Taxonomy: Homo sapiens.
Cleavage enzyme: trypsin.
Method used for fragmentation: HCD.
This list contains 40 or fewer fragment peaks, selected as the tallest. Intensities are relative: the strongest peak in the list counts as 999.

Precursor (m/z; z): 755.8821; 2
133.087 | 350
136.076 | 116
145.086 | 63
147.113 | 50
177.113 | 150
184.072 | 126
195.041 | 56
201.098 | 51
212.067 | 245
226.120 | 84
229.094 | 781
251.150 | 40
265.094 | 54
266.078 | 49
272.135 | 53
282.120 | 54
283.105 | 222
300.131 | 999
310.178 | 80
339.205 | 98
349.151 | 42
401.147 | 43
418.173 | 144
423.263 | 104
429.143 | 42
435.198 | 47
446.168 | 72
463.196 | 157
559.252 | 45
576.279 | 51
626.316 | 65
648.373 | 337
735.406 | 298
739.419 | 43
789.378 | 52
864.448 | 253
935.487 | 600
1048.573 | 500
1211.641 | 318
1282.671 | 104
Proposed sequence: NNAYLAQ[Deamidated]SPQLYK
Estimated probability: 0.99
Formula: C68H103N17O22; Monoisotopic mass: 1509.7464 Da; Matched intensity: 82%; From protein: Aspartate--tRNA ligase, cytoplasmic (DARS1, P14868); Position in protein: 242-254; Observed mass: 1509.750 Da
Peak assignments: b3 at 300.131; b2 at 229.094; y8 at 935.487; y9 at 1048.573; y5 at 648.373; y10 at 1211.641; y6 at 735.406; y7 at 864.448; b2-NH3 at 212.067; b3-NH3 at 283.105; b4 at 463.196; imm. Y at 136.076; y11 at 1282.671; y3 at 423.263; internal PQL at 339.205; internal PQ at 226.120; y2 at 310.178; b4-NH3 at 446.168; b3-H2O at 282.120; a3 at 272.135; a2 at 201.098; b5 at 576.279; y1 at 147.113; a4 at 435.198; b5-NH3 at 559.252; internal NAY at 349.151